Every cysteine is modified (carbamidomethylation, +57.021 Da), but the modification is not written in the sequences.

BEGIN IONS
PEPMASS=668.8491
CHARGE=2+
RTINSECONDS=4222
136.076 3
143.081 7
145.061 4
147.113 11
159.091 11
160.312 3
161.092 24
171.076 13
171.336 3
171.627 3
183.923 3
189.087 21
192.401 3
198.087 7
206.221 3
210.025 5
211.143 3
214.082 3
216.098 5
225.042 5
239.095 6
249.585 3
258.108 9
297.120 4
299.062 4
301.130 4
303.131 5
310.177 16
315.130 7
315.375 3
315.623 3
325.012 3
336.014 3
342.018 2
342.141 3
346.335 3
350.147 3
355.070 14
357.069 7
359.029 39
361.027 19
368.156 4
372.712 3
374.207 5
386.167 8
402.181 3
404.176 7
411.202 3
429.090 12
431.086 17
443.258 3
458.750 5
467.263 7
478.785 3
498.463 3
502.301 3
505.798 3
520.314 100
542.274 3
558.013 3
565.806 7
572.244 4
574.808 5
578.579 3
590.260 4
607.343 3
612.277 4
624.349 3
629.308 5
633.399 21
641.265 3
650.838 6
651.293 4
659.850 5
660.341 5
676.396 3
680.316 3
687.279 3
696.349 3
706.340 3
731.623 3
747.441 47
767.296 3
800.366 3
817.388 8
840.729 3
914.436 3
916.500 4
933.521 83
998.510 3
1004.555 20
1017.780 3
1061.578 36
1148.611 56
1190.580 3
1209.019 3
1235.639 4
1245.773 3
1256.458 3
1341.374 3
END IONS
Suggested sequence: TSSGAWNLPLYK (confidence 0.99)
Mods: none
Calculated monoisotopic mass: 1335.6823 Da
Error: +1.0 ppm
Explained intensity: 68%
Backbone bonds with an ion: 11 of 11
What each peak is: [(136.076, "immonium Y"), (145.061, "internal SG"), (147.113, "y1"), (159.091, "immonium W"), (161.092, "a2"), (171.076, "b2-H2O"), (189.087, "b2"), (198.087, "internal SGA-H2O"), (211.143, "internal LP"), (216.098, "internal SGA"), (258.108, "b3-H2O"), (301.130, "internal WN"), (303.131, "internal SSGA"), (310.177, "y2"), (315.130, "b4-H2O"), (374.207, "internal PLY"), (386.167, "b5-H2O"), (404.176, "b5"), (458.750, "y7-NH3^2"), (467.263, "y7^2"), (502.301, "y4-H2O"), (520.314, "y4"), (565.806, "y10-H2O^2"), (572.244, "b6-H2O"), (574.808, "y10^2"), (590.260, "b6"), (633.399, "y5"), (659.850, "p-H2O^2"), (660.341, "p-NH3^2"), (687.279, "b7-NH3"), (747.441, "y6"), (800.366, "b8-NH3"), (817.388, "b8"), (914.436, "b9"), (916.500, "y7-NH3"), (933.521, "y7"), (1004.555, "y8"), (1061.578, "y9"), (1148.611, "y10"), (1190.580, "b11"), (1235.639, "y11")]

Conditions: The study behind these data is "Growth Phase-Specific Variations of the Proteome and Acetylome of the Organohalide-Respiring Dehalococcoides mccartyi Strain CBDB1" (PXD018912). Species: Dehalococcoides mccartyi CBDB1. Conditions of this sample: strain: CBDB1; material: cells; medium: carbonate-buffered synthetic medium with acetate, hydrogen and 1,2,3-trichlorobenzene. Proteins were cut into peptides with trypsin.